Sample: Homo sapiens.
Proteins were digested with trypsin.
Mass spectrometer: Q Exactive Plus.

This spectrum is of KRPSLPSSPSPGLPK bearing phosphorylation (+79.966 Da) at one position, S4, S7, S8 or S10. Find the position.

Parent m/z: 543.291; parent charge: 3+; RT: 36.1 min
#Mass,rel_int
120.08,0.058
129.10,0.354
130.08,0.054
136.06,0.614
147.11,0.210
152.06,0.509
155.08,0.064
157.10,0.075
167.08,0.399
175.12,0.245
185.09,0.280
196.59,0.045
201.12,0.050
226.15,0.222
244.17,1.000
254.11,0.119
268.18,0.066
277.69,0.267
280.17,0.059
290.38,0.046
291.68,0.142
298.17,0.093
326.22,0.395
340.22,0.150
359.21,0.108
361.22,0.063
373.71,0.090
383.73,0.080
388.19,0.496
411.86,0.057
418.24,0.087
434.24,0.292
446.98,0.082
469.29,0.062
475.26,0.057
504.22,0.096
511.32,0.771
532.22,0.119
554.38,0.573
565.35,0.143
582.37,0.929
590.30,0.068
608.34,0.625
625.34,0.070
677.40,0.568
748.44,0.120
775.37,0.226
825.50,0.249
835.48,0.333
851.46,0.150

With the modification at S10, the peptide reads KRPSLPSSPS(+79.97)PGLPK. The ions y7(2+) at 388.19 and y7 at 775.37 fit S10 and not S8. On the basis of b7(2+) at 383.73, y7(2+) at 388.19 and y7 at 775.37, the site that fits is S10, not S7. Placement on S10 fits y7(2+) at 388.19, b5 at 582.37 and y7 at 775.37; placement on S4 does not.

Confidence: 98%
Fragment ions: y1-H2O 129.10 | y1 147.11 | int(PG) 155.08 | int(PS-CO) 157.10 | int(PS-H2O) 167.08 | int(PS) 185.09 | int(SL) 201.12 | y2-H2O 226.15 | y2 244.17 | b2-NH3 268.18 | int(PSL-H2O) 280.17 | int(PSL) 298.17 | b6(2+) 340.22 | b7(2+) 383.73 | y7(2+) 388.19 | b8-H2O(2+) 418.24 | b4 469.29 | y5 511.32 | int(PS(+79.97)PGL) 532.22 | a5 554.38 | b5-NH3 565.35 | b5 582.37 | y7-H3PO4 677.40 | b7-H2O 748.44 | y7 775.37 | b8-H2O 835.48 | y9-H3PO4 851.46